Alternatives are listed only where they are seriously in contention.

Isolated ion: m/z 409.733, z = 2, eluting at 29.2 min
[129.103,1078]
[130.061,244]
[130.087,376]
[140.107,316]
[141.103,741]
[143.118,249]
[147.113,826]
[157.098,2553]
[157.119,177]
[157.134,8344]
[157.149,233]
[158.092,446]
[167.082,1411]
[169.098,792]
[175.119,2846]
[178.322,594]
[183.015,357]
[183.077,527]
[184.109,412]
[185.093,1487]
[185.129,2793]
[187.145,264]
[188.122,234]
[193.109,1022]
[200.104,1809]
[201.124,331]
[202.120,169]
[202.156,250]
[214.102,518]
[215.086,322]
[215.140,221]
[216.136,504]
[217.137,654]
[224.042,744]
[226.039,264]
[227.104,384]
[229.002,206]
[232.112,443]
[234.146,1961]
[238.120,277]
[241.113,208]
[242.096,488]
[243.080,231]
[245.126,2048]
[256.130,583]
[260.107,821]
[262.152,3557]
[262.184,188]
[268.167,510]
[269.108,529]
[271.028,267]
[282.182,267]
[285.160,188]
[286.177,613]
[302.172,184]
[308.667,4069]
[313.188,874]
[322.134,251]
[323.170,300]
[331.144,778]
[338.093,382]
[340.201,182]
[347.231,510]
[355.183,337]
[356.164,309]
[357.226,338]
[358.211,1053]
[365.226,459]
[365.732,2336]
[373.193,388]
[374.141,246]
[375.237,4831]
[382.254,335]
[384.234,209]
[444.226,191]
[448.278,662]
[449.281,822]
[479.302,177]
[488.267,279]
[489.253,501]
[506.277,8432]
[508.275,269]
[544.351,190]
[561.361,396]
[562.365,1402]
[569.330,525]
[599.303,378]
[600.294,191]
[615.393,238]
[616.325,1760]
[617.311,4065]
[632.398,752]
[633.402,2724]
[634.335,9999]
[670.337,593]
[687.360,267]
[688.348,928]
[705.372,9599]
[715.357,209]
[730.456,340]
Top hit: LAQMLSR
Probability correct: 0.99
Theoretical neutral mass: 817.4480 Da | Matched intensity: 64% | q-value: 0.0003
Fragment assignments: 157.134 a2, 158.092 y1-NH3, 175.119 y1, 185.129 b2, 200.104 int AQ, 201.124 int LS, 232.112 int QM-CO, 245.126 y2-NH3, 260.107 int QM, 262.152 y2, 308.667 y5-H2O++, 313.188 b3, 331.144 int AQM, 357.226 y3-H2O, 358.211 y3-NH3, 373.193 int QML, 375.237 y3, 444.226 b4, 488.267 y4-H2O, 489.253 y4-NH3, 506.277 y4, 616.325 y5-H2O, 617.311 y5-NH3, 634.335 y5, 687.360 y6-H2O, 688.348 y6-NH3, 705.372 y6

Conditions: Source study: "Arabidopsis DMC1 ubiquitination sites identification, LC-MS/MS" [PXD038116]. Experimental condition: organism: Arabidopsis thaliana; material: recombinant DMC1 protein purified from Escherichia coli; treatment: in vitro ubiquitination assay. Proteolytic enzyme: trypsin. The spectra were recorded on Orbitrap Fusion Lumos.